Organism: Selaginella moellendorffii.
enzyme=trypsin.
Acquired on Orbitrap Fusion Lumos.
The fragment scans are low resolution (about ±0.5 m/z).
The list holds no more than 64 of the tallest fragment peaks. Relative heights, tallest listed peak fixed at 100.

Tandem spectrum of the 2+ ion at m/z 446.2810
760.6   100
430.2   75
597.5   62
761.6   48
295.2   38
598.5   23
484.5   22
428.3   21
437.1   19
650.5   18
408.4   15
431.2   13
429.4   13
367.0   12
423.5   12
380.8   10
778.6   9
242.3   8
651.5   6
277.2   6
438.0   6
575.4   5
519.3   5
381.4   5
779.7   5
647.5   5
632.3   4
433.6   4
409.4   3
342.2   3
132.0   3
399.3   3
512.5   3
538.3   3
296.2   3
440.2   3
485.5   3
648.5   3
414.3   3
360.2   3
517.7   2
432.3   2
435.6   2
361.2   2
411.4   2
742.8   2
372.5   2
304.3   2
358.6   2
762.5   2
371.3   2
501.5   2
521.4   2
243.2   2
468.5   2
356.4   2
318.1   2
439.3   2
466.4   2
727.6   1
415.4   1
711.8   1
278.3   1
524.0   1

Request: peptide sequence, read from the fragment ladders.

Precursor m/z = 446.2810, charge = 2+, neutral mass = 890.547 Da.

y ladder as read from the C-terminus, with water plus a proton (19.018) as the base:
y2 295.2: +276.2 = perhaps E + F, or E + M(+15.99), or L/I + Y (order unknown)
y3 408.4: +113.2 = L/I
y5 650.5: +242.1 = perhaps E + L/I, or K/Q + N (order unknown)
y6 778.6: +128.1 = K/Q
MH+ minus the last y ion: 113.0 = L/I

From a start of one proton (1.007), the b ions read from the N-terminal end:
b2 242.3: +241.3 = perhaps K/Q + L/I (order unknown)
b4 484.5: +242.2 = perhaps E + L/I, or K/Q + N (order unknown)
b5 597.5: +113.0 = L/I
b6 760.6: +163.1 = Y
Last b ion to whole peptide (MH+, less water): 112.9 = L/I

Together the steps give L(K/Q){242.2}LYL, with each open stretch written as its mass. Mass does not tell L from I, so L stands for either.

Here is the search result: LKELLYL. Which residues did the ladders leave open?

242.2 = EL (calculated 242.127)
Calculated mass 890.548 Da; observed 890.547 Da.

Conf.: 0.99
Fragment matches: b2 at 242.3 | y2-H2O at 277.2 | y2 at 295.2 | b6 2+ or y6-H2O 2+ at 380.8 | y3 at 408.4 | y3 isotope at 409.4 | b4 at 484.5 | b4 isotope at 485.5 | b5 at 597.5 | b5 isotope at 598.5 | y5 at 650.5 | y5 isotope at 651.5 | b6 at 760.6 | b6 isotope at 761.6 | y6 at 778.6 | y6 isotope at 779.7